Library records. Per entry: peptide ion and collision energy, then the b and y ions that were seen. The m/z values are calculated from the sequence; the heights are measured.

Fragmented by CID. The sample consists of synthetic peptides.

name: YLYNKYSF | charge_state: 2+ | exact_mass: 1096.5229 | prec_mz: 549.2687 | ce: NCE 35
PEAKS
m_z = 166.086 | intensity = 5 | annotation = y(1)
m_z = 253.118 | intensity = 9 | annotation = y(2)
m_z = 277.155 | intensity = 31 | annotation = b(2)
m_z = 411.195 | intensity = 4 | annotation = y(6)++
m_z = 416.182 | intensity = 2 | annotation = y(3)
m_z = 440.218 | intensity = 5 | annotation = b(3)
m_z = 466.729 | intensity = 5 | annotation = b(7)++
m_z = 467.737 | intensity = 2 | annotation = y(7)++
m_z = 658.320 | intensity = 19 | annotation = y(5)
m_z = 682.356 | intensity = 4 | annotation = b(5)
m_z = 821.383 | intensity = 100 | annotation = y(6)
m_z = 845.419 | intensity = 11 | annotation = b(6)
m_z = 932.451 | intensity = 18 | annotation = b(7)
m_z = 934.467 | intensity = 4 | annotation = y(7)
END

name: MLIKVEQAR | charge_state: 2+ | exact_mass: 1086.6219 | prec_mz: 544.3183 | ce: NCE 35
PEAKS
m_z = 175.119 | intensity = 6 | annotation = y(1)
m_z = 245.132 | intensity = 32 | annotation = b(2)
m_z = 246.156 | intensity = 5 | annotation = y(2)
m_z = 358.216 | intensity = 14 | annotation = b(3)
m_z = 365.714 | intensity = 26 | annotation = y(6)++
m_z = 374.215 | intensity = 13 | annotation = y(3)
m_z = 422.256 | intensity = 54 | annotation = y(7)++
m_z = 457.262 | intensity = 4 | annotation = b(8)++
m_z = 478.798 | intensity = 16 | annotation = y(8)++
m_z = 486.311 | intensity = 15 | annotation = b(4)
m_z = 503.257 | intensity = 53 | annotation = y(4)
m_z = 585.379 | intensity = 15 | annotation = b(5)
m_z = 602.326 | intensity = 100 | annotation = y(5)
m_z = 714.422 | intensity = 6 | annotation = b(6)
m_z = 730.421 | intensity = 69 | annotation = y(6)
m_z = 842.480 | intensity = 2 | annotation = b(7)
m_z = 843.505 | intensity = 28 | annotation = y(7)
m_z = 913.518 | intensity = 4 | annotation = b(8)
m_z = 956.589 | intensity = 3 | annotation = y(8)
END

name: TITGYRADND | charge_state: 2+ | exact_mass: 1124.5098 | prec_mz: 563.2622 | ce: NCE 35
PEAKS
m_z = 215.139 | intensity = 19 | annotation = b(2)
m_z = 248.088 | intensity = 4 | annotation = y(2)
m_z = 316.187 | intensity = 7 | annotation = b(3)
m_z = 363.115 | intensity = 4 | annotation = y(3)
m_z = 373.208 | intensity = 2 | annotation = b(4)
m_z = 382.208 | intensity = 7 | annotation = b(7)++
m_z = 434.152 | intensity = 3 | annotation = y(4)
m_z = 439.722 | intensity = 3 | annotation = b(8)++
m_z = 456.196 | intensity = 37 | annotation = y(8)++
m_z = 496.743 | intensity = 85 | annotation = b(9)++
m_z = 512.738 | intensity = 2 | annotation = y(9)++
m_z = 536.271 | intensity = 4 | annotation = b(5)
m_z = 590.253 | intensity = 4 | annotation = y(5)
m_z = 692.373 | intensity = 5 | annotation = b(6)
m_z = 753.316 | intensity = 6 | annotation = y(6)
m_z = 763.410 | intensity = 4 | annotation = b(7)
m_z = 810.338 | intensity = 18 | annotation = y(7)
m_z = 878.437 | intensity = 7 | annotation = b(8)
m_z = 911.385 | intensity = 100 | annotation = y(8)
END

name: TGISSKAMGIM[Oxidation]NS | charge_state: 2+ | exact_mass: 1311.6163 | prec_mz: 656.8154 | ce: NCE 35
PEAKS
m_z = 220.093 | intensity = 4 | annotation = y(2)
m_z = 272.160 | intensity = 7 | annotation = b(3)
m_z = 359.193 | intensity = 7 | annotation = b(4)
m_z = 367.128 | intensity = 45 | annotation = y(3)
m_z = 446.225 | intensity = 8 | annotation = b(5)
m_z = 473.755 | intensity = 2 | annotation = b(10)++
m_z = 480.212 | intensity = 8 | annotation = y(4)
m_z = 521.239 | intensity = 7 | annotation = y(10)++
m_z = 537.234 | intensity = 43 | annotation = y(5)
m_z = 547.273 | intensity = 12 | annotation = b(11)++
m_z = 574.320 | intensity = 14 | annotation = b(6)
m_z = 577.781 | intensity = 13 | annotation = y(11)++
m_z = 604.294 | intensity = 31 | annotation = b(12)++
m_z = 606.292 | intensity = 3 | annotation = y(12)++
m_z = 645.357 | intensity = 15 | annotation = b(7)
m_z = 668.274 | intensity = 15 | annotation = y(6)
m_z = 739.311 | intensity = 17 | annotation = y(7)
m_z = 776.397 | intensity = 97 | annotation = b(8)
m_z = 833.419 | intensity = 12 | annotation = b(9)
m_z = 867.406 | intensity = 10 | annotation = y(8)
m_z = 946.503 | intensity = 100 | annotation = b(10)
m_z = 954.438 | intensity = 19 | annotation = y(9)
m_z = 1041.470 | intensity = 38 | annotation = y(10)
m_z = 1093.538 | intensity = 34 | annotation = b(11)
END

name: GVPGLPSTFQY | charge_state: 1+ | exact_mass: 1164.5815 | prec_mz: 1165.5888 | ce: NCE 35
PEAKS
m_z = 709.388 | intensity = 2 | annotation = b(8)
m_z = 742.341 | intensity = 26 | annotation = y(6)
m_z = 855.425 | intensity = 2 | annotation = y(7)
m_z = 856.456 | intensity = 5 | annotation = b(9)
m_z = 984.515 | intensity = 11 | annotation = b(10)
m_z = 1009.499 | intensity = 100 | annotation = y(9)
END

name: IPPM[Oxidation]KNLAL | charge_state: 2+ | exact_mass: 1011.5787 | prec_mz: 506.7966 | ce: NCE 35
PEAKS
m_z = 203.139 | intensity = 1 | annotation = y(2)
m_z = 211.144 | intensity = 10 | annotation = b(2)
m_z = 401.728 | intensity = 16 | annotation = y(7)++
m_z = 405.731 | intensity = 2 | annotation = b(7)++
m_z = 441.249 | intensity = 22 | annotation = b(8)++
m_z = 450.255 | intensity = 100 | annotation = y(8)++
m_z = 455.232 | intensity = 3 | annotation = b(4)
m_z = 802.449 | intensity = 45 | annotation = y(7)
m_z = 810.454 | intensity = 3 | annotation = b(7)
m_z = 881.491 | intensity = 4 | annotation = b(8)
m_z = 899.502 | intensity = 2 | annotation = y(8)
END

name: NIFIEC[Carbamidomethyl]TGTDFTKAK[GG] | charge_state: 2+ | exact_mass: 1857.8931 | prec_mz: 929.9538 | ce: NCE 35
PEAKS
m_z = 261.156 | intensity = 7 | annotation = y(1)
m_z = 332.193 | intensity = 22 | annotation = y(2)
m_z = 375.203 | intensity = 47 | annotation = b(3)
m_z = 460.288 | intensity = 36 | annotation = y(3)
m_z = 488.287 | intensity = 18 | annotation = b(4)
m_z = 491.254 | intensity = 2 | annotation = y(8)++
m_z = 541.777 | intensity = 4 | annotation = y(9)++
m_z = 561.336 | intensity = 32 | annotation = y(4)
m_z = 617.329 | intensity = 27 | annotation = b(5)
m_z = 621.793 | intensity = 4 | annotation = y(10)++
m_z = 686.314 | intensity = 14 | annotation = y(11)++
m_z = 708.404 | intensity = 50 | annotation = y(5)
m_z = 742.856 | intensity = 13 | annotation = y(12)++
m_z = 764.361 | intensity = 12 | annotation = b(13)++
m_z = 777.360 | intensity = 11 | annotation = b(6)
m_z = 799.880 | intensity = 11 | annotation = b(14)++
m_z = 816.390 | intensity = 96 | annotation = y(13)++
m_z = 823.431 | intensity = 36 | annotation = y(6)
m_z = 872.932 | intensity = 100 | annotation = y(14)++
m_z = 878.408 | intensity = 24 | annotation = b(7)
m_z = 935.429 | intensity = 2 | annotation = b(8)
m_z = 981.500 | intensity = 65 | annotation = y(8)
m_z = 1036.477 | intensity = 6 | annotation = b(9)
m_z = 1082.548 | intensity = 43 | annotation = y(9)
m_z = 1151.504 | intensity = 19 | annotation = b(10)
m_z = 1242.578 | intensity = 72 | annotation = y(10)
m_z = 1298.572 | intensity = 18 | annotation = b(11)
m_z = 1371.621 | intensity = 76 | annotation = y(11)
m_z = 1399.620 | intensity = 15 | annotation = b(12)
m_z = 1484.705 | intensity = 27 | annotation = y(12)
m_z = 1527.715 | intensity = 18 | annotation = b(13)
m_z = 1598.752 | intensity = 45 | annotation = b(14)
m_z = 1631.773 | intensity = 18 | annotation = y(13)
END

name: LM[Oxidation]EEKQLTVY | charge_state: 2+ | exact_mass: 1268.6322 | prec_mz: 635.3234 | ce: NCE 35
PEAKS
m_z = 182.081 | intensity = 3 | annotation = y(1)
m_z = 261.127 | intensity = 4 | annotation = b(2)
m_z = 281.150 | intensity = 12 | annotation = y(2)
m_z = 382.197 | intensity = 4 | annotation = y(3)
m_z = 390.169 | intensity = 3 | annotation = b(3)
m_z = 444.728 | intensity = 1 | annotation = b(7)++
m_z = 495.281 | intensity = 26 | annotation = y(4)
m_z = 519.212 | intensity = 9 | annotation = b(4)
m_z = 544.786 | intensity = 100 | annotation = b(9)++
m_z = 623.340 | intensity = 3 | annotation = y(5)
m_z = 647.307 | intensity = 3 | annotation = b(5)
m_z = 751.435 | intensity = 3 | annotation = y(6)
m_z = 775.365 | intensity = 3 | annotation = b(6)
m_z = 880.477 | intensity = 1 | annotation = y(7)
m_z = 888.450 | intensity = 12 | annotation = b(7)
m_z = 989.497 | intensity = 29 | annotation = b(8)
m_z = 1009.520 | intensity = 12 | annotation = y(8)
m_z = 1088.566 | intensity = 16 | annotation = b(9)
END